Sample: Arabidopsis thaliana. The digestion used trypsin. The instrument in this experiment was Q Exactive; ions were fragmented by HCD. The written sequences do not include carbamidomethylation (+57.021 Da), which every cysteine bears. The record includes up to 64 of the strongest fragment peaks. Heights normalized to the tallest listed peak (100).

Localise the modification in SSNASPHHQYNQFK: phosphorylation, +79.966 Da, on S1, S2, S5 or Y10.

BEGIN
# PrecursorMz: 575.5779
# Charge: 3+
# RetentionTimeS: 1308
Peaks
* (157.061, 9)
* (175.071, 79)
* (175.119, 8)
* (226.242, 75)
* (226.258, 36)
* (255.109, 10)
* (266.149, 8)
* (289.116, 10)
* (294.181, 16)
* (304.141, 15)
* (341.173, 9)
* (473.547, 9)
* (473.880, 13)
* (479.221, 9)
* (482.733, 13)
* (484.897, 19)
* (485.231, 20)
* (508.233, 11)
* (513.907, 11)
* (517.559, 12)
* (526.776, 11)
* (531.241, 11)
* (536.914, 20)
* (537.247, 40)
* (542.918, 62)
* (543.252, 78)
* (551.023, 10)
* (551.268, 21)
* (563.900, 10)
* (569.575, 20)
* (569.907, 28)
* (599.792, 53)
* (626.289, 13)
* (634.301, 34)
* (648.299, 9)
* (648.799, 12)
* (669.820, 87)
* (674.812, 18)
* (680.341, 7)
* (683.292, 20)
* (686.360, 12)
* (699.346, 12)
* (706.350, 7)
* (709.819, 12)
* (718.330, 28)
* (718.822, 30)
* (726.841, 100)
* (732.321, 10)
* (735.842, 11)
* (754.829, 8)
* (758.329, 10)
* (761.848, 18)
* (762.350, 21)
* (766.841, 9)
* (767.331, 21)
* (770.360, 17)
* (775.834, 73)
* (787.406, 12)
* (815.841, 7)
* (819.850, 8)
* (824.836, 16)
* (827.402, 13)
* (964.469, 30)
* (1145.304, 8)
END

Fits S5, not S2: b2 at 175.071, y11++ at 718.822 and y12++ at 775.834. Modification at S5 explains b2 at 175.071, y11++ at 718.822 and y12++ at 775.834; modification at S1 does not. The assignment to S5 agrees with y8++ at 551.268, y9++ at 599.792 and y7 at 964.469, while the assignment to Y10 does not. SSNAS(ph)PHHQYNQFK, modified at S5.

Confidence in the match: very strong, 99%
Fragment ions: [(726.841, "y12-H3PO4++"), (669.820, "y11-H3PO4++"), (175.071, "b2"), (543.252, "parent-H3PO4+++ isotope"), (775.834, "y12++"), (542.918, "parent-H3PO4+++"), (599.792, "y9++"), (634.301, "y10-H3PO4++"), (718.822, "y11++"), (964.469, "y7"), (569.907, "parent-NH3+++"), (551.268, "y8++"), (767.331, "y12-NH3++"), (683.292, "y10++"), (569.575, "parent-H2O+++"), (770.360, "y13-H3PO4++"), (294.181, "y2"), (827.402, "y6"), (482.733, "y7++"), (517.559, "y12+++"), (699.346, "y5"), (289.116, "b3"), (157.061, "b2-H2O")]